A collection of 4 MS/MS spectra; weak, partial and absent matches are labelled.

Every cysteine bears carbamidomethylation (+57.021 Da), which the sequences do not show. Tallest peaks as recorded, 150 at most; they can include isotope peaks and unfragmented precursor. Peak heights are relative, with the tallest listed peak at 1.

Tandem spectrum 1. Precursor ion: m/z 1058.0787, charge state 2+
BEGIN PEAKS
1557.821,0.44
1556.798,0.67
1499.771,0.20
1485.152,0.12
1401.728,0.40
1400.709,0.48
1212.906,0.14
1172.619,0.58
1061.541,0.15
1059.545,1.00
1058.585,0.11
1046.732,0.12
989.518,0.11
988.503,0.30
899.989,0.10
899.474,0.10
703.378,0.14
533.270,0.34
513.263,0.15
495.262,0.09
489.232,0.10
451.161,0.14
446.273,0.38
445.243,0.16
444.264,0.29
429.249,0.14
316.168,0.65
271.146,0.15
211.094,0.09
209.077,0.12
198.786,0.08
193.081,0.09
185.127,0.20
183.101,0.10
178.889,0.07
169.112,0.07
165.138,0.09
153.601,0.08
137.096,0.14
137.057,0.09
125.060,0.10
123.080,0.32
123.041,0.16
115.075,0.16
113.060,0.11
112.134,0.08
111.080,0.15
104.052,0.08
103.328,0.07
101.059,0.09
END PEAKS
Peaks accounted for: no ion series assigned
ID: no peptide assigned

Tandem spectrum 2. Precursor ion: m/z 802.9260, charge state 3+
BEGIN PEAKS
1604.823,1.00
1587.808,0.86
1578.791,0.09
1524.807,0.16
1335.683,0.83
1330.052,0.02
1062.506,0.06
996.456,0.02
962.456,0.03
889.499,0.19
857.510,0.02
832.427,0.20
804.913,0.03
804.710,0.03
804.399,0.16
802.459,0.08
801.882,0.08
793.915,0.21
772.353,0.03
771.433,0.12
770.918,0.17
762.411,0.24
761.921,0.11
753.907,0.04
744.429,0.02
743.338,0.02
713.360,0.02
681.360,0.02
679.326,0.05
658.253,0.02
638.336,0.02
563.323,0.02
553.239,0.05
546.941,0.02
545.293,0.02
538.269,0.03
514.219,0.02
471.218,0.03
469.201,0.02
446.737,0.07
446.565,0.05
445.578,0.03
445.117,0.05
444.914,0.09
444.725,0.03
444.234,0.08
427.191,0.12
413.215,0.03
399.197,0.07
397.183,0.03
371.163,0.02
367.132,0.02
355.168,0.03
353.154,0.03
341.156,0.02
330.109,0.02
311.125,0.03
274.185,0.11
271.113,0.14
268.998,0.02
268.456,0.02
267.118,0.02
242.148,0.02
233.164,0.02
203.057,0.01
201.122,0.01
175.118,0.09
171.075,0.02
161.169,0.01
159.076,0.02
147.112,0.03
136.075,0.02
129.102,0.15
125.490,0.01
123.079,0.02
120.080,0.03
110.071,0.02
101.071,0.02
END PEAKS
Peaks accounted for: no ion series assigned
ID: no reliable match

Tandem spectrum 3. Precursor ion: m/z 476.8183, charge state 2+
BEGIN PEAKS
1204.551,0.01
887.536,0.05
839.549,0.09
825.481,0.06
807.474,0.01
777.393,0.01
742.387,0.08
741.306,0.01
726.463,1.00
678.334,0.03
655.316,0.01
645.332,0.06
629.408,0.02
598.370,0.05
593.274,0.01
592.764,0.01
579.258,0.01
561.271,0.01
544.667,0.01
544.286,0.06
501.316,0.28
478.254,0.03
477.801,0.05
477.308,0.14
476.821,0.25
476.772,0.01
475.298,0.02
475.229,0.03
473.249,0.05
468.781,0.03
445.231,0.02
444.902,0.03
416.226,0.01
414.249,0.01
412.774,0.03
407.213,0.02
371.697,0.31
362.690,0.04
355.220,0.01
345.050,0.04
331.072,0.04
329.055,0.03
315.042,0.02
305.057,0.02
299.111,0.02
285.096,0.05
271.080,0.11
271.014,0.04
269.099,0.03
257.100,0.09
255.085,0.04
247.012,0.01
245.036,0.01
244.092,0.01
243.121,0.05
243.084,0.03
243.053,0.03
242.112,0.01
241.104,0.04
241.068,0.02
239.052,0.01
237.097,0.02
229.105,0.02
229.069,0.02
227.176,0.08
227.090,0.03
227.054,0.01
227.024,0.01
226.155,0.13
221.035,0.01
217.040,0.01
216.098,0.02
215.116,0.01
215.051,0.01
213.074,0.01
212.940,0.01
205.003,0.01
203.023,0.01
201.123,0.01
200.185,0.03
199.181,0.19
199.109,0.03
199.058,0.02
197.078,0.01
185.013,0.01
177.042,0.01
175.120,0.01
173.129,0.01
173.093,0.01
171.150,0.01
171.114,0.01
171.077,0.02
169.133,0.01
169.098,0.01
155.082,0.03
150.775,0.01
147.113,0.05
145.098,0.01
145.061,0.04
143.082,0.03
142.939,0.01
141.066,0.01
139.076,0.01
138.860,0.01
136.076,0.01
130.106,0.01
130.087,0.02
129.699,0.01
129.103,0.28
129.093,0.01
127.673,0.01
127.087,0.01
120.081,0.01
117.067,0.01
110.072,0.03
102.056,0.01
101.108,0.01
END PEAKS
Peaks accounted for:
  147.113 y1
  501.316 y4
  629.408 y5
  726.463 y6
  839.549 y7
  227.176 b2
  129.103 y1-H2O
  130.087 y1-NH3
  355.220 y6-NH3++
  199.181 a2
  476.821 prec++
  171.114 PT-CO internal
  199.109 PT internal
  226.155 PK internal
  101.108 imm K
  130.106 y1-H2O isotope
  200.185 a2 isotope
ID: ILPKPTRK
Chance of being right: 90%
Runners-up: n/a
Modified residues: none
Molecular formula: C44H81N13O10
Calculated mass: 951.6229 Da
Precursor mass error: -0.9 ppm

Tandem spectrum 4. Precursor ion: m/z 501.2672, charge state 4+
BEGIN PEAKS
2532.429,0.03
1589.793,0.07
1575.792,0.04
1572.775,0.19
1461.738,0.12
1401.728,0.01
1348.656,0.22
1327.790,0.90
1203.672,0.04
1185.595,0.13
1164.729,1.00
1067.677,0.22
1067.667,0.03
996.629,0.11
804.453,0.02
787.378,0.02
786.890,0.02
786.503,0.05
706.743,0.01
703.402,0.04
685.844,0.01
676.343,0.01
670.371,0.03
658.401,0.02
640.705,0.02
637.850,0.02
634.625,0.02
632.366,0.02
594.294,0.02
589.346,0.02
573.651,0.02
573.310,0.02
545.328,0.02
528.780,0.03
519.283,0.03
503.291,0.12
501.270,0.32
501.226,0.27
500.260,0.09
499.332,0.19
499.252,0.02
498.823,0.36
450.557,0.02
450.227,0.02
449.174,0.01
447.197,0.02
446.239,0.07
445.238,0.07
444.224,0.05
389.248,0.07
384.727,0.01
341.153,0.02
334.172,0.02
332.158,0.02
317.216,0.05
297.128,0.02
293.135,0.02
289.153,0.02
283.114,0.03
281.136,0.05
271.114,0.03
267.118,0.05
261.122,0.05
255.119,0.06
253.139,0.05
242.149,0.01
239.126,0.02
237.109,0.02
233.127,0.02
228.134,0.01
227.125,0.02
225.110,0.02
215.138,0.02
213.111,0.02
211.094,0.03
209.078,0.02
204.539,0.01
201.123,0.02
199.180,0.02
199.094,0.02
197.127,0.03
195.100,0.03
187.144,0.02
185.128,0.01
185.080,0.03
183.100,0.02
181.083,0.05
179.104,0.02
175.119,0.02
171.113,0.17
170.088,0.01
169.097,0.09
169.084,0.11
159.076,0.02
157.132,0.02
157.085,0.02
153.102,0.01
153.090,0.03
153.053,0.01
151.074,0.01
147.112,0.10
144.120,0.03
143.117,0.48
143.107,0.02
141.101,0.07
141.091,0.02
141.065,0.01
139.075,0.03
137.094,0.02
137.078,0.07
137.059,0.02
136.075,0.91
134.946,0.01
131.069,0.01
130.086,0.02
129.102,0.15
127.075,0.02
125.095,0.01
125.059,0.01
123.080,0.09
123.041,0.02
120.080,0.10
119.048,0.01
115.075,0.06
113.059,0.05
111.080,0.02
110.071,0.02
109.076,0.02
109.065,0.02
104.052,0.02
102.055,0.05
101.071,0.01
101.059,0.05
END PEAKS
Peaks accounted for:
  175.119 y1
  213.111 y3++
  528.780 y8++
  1185.595 y9
  1348.656 y10
  450.227 y10+++
  1461.738 y11
  1589.793 y12
  1572.775 y12-NH3
  786.890 y12-NH3++
  102.055 a1
  215.138 a2
  101.071 imm Q
  120.080 imm F
  136.075 imm Y
  137.078 imm Y isotope
  450.557 y10+++ isotope
ID: ELAVQIYEEARKFSYR
Chance of being right: 35%
Runners-up: something unlisted, probability 65%

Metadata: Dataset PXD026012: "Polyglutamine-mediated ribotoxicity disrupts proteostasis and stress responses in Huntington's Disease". Species listed for the study: Homo sapiens and Mus musculus. Protease used: trypsin. Fragment m/z values are singly charged equivalents where a charge could be assigned, and as recorded otherwise.